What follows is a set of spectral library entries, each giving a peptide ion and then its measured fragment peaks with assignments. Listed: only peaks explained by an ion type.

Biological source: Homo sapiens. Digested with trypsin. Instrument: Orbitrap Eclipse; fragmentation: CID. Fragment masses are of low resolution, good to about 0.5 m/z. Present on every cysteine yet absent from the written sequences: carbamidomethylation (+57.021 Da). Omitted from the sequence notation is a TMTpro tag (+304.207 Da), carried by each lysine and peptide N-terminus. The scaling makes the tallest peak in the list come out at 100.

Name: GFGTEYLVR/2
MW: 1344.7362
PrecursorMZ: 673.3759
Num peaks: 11
550.3 75 y4
566.4 19 b3
664.4 27 parent-H2O²⁺
762.5 22 y6-H2O
796.4 100 b5
797.5 18 b5 M+1
837.5 18 y7
959.5 30 b6
1072.6 37 b7
1171.6 49 b8
1172.7 14 b8 M+1
Confidence in the match: 0.99